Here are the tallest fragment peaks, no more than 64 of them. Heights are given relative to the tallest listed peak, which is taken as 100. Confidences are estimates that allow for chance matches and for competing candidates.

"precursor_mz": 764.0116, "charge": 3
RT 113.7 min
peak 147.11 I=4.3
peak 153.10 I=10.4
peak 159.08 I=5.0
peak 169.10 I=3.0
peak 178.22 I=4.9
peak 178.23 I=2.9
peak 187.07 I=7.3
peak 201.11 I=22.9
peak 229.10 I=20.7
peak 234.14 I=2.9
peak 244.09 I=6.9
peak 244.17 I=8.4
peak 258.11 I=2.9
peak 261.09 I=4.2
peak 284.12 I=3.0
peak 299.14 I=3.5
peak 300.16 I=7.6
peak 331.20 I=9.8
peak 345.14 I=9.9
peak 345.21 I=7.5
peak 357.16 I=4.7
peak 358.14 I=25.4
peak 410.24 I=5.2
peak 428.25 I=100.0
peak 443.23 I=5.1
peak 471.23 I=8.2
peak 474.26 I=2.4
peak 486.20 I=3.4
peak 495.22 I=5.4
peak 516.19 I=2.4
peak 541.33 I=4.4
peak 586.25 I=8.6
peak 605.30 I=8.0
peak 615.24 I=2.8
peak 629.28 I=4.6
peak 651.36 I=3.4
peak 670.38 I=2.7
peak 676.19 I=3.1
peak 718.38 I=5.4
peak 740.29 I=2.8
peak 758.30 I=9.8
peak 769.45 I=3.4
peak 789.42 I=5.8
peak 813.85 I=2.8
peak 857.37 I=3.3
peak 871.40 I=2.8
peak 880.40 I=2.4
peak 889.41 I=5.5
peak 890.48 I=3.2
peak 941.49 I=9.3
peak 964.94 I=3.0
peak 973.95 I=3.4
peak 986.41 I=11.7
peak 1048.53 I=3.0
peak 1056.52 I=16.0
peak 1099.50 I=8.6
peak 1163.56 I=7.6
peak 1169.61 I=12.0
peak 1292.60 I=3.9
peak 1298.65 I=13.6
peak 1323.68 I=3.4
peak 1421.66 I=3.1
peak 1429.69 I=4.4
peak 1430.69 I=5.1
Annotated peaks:
- y1, 147.11
- y2, 244.17
- y3, 345.21
- y4, 474.26
- y5, 605.30
- y6, 718.38
- y7, 789.42
- y10, 1048.53
- y11, 1163.56
- y12, 1292.60
- y13, 1421.66
- y16(2+), 889.41
- b2, 187.07
- b3, 244.09
- b4, 345.14
- y16-18(2+), 880.40
- b6-18, 495.22
- a2, 159.08
- PMQ internal, 357.16
- PMQE internal, 486.20
- PMQEE internal, 615.24
Best match: DAGTPAPMQEEN(+0.98)GTTAIMETPK
Estimated probability: 99%
Alternative assignments: none
Chemical formula: C94H152N24O38S2; Monoisotopic mass: 2289.0141 Da; Share of listed intensity explained: 22%; Source protein: Proliferation marker protein Ki-67 (Mki67, E9PVX6); Location: 1865-1886; Organism: Mus musculus; Residues the ladder does not order: D1-A2, P5-A6, P7-Q9, G13-T15

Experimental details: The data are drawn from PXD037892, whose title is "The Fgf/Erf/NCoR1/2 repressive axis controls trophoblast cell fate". Sample origin: Mus musculus. Sample details: strain: TSGFP trophoblast stem cell line; material: trophoblast stem cells; genotype: Tbl1x-3xFlag overexpression; treatment: PD0325901; dose: 3 µM; extract: anti-FLAG co-immunoprecipitation of nuclear extract, on-bead digest; method: Orbitrap Fusion Lumos. The protein sample was treated with trypsin for digestion. Fragmentation by HCD.